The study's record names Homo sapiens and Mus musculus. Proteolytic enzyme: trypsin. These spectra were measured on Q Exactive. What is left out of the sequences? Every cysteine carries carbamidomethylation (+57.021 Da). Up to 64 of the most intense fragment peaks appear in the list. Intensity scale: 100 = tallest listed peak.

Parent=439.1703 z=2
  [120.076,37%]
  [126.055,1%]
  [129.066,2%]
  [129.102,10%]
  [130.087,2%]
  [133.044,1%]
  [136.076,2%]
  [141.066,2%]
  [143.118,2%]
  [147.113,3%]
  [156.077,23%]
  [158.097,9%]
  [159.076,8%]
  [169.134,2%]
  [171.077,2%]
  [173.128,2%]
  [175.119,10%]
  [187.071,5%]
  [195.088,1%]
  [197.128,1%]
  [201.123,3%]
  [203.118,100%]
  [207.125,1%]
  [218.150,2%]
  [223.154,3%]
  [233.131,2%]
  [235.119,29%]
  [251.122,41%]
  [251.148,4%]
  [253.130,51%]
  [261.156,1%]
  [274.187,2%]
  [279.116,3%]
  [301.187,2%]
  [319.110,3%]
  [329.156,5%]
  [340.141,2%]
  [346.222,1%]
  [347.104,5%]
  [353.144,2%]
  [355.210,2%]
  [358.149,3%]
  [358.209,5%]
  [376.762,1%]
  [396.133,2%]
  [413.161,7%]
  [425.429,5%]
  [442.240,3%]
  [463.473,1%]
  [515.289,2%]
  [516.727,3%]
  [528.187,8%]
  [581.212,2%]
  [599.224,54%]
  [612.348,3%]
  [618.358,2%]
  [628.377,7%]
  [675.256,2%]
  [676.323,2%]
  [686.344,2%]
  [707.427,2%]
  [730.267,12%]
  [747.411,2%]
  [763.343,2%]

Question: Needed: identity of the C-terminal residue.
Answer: Residue: histidine (H).

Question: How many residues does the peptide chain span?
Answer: 7 residues.

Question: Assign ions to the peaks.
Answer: 133.04 = imm. C(cam); 156.08 = y1; 235.12 = y2-18; 251.12 = a2; 253.13 = y2; 279.12 = b2; 347.10 = ADC internal; 413.16 = y3; 528.19 = y4; 581.21 = y5-18; 599.22 = y5; 730.27 = y6

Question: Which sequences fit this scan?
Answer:
1. FMADCPH (0.99)

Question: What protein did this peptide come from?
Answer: Ras-related protein Rab-14 (RAB14, P61106, Homo sapiens), residues 36 to 42 (not unique: other genes encoding it, 1).

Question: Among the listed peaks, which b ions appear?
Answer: b2.